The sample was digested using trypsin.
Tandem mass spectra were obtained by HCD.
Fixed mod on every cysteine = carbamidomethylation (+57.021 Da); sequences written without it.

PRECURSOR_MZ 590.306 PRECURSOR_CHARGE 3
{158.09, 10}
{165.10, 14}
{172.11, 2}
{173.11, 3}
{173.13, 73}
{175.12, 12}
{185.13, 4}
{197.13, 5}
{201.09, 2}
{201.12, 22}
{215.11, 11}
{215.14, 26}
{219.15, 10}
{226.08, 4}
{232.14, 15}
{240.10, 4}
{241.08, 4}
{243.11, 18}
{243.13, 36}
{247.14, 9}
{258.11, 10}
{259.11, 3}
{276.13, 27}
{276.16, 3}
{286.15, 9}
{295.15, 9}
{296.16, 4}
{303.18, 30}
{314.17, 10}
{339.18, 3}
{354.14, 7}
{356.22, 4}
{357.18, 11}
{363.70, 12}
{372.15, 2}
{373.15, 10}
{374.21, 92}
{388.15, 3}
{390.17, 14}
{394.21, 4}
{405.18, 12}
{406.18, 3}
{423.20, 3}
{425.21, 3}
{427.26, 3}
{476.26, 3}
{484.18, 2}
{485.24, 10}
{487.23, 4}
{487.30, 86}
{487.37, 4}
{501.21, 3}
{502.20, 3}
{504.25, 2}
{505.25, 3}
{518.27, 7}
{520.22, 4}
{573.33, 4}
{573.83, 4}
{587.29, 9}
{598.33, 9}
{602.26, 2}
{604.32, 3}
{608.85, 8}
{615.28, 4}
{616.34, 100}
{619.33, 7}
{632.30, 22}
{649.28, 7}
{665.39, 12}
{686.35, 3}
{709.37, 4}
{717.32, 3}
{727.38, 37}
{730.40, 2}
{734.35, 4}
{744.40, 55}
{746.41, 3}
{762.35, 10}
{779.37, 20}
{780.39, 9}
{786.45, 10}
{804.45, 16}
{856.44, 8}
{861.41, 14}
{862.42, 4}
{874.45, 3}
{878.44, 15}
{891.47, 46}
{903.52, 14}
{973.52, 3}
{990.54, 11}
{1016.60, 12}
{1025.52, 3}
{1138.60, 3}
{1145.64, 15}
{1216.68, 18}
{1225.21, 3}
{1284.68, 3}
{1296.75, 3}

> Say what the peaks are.
158.09: y1-17 | 175.12: y1 | 185.13: internal-IA | 215.11: y2-17 | 215.14: a2 | 219.15: internal-FV-28 | 232.14: y2 | 240.10: internal-QE-18 | 243.11: internal-NQ | 243.13: b2 | 247.14: internal-FV | 258.11: internal-QE | 276.13: internal-QF | 286.15: y3-17 | 295.15: internal-FF | 296.16: internal-EIA-18 | 303.18: y3 | 314.17: internal-EIA | 354.14: internal-ENQ-18 | 363.70: y7-18(2+) | 372.15: internal-ENQ | 374.21: y4 | 390.17: internal-NQF | 394.21: internal-FFV | 485.24: b4 | 487.30: y5 | 504.25: internal-VFQE | 598.33: y6-18 | 615.28: b5-17 | 616.34: y6 | 632.30: b5 | 727.38: y7-17 | 744.40: y7 | 762.35: b6-17 | 779.37: b6 | 874.45: y8-17 | 878.44: b7 | 891.47: y8 | 990.54: y9 | 1284.68: y11

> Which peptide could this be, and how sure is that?
LENQFFVFQEIAAGR [firm, 99%]

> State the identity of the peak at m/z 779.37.
The ion at m/z 779.37 is b6, corresponding to the first 6 residues (LENQFF), charge 1+.

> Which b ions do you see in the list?
b2, b4, b5, b6 and b7.

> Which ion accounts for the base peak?
The ion y6 accounts for m/z 616.34: the last 6 residues (EIAAGR), charge 1+.